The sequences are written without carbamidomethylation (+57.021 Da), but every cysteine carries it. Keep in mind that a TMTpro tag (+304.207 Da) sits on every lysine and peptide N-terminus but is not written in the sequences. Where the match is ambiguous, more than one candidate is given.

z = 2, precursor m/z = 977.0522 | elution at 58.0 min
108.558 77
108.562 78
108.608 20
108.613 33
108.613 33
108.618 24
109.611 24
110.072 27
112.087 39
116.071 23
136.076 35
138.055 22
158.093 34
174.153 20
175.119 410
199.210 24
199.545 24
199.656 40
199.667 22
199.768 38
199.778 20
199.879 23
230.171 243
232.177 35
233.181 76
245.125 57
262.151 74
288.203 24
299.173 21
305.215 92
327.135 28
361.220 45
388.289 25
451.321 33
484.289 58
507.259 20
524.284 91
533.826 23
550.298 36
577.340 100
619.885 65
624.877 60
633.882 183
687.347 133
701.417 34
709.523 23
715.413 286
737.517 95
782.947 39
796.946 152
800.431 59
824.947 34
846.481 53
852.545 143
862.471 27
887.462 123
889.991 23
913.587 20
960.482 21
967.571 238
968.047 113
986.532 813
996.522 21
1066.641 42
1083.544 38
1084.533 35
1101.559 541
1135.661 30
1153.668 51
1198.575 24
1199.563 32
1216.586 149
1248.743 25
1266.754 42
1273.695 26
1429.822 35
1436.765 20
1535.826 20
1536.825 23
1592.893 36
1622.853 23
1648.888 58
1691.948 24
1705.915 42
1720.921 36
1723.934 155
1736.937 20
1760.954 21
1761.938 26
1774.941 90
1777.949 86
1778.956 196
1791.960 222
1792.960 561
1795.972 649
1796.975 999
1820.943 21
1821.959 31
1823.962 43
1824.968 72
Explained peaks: 175.119 [y1 +R], 262.151 [y2 +S], 361.220 [y3 +V], 524.284 [y4 +Y], 687.347 [y5 +Y], 800.431 [y6 +I], 887.462 [y7 +S], 986.532 [y8 +V], 1101.559 [y9 +D], 1216.586 [y10 +D], 737.517 [b1 +K], 852.545 [b2 +D], 967.571 [b3 +D], 1066.641 [b4 +V], 1153.668 [b5 +S], 577.340 [b5(2+)], 1266.754 [b6 +I], 633.882 [b6(2+)], 1429.822 [b7 +Y], 715.413 [b7(2+)], 1592.893 [b8 +Y], 796.946 [b8(2+)], 1691.948 [b9 +V], 846.481 [b9(2+)], 889.991 [b10(2+) +S], 158.093 [y1-NH3], 245.125 [y2-NH3], 507.259 [y4-NH3], 1083.544 [y9-H2O], 1084.533 [y9-NH3], 1198.575 [y10-H2O], 1199.563 [y10-NH3], 1135.661 [b5-H2O], 1248.743 [b6-H2O], 624.877 [b6-H2O(2+)], 709.523 [a1], 968.047 [prec-H2O(2+)], 327.135 [internal YY], 112.087 [imm(R-NH3)], 136.076 [imm(Y)], 305.215 [intact tag]
Best hit: KDDVSIYYVSR
Reliability: confident, 99%
Modifications: only the fixed ones; Precursor mass error: +1.8 ppm; Intensity explained: 49%; Backbone bonds with an ion: 10 of 10; Protein's organism: Homo sapiens; Measured neutral mass: 1952.090 Da; Residues the ladder does not order: none

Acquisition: Experimental condition: organism: Homo sapiens; influenza A virus; strain: A549; material: cells; fraction: F13. Digestion was done with trypsin. The experiment used HCD for fragmentation.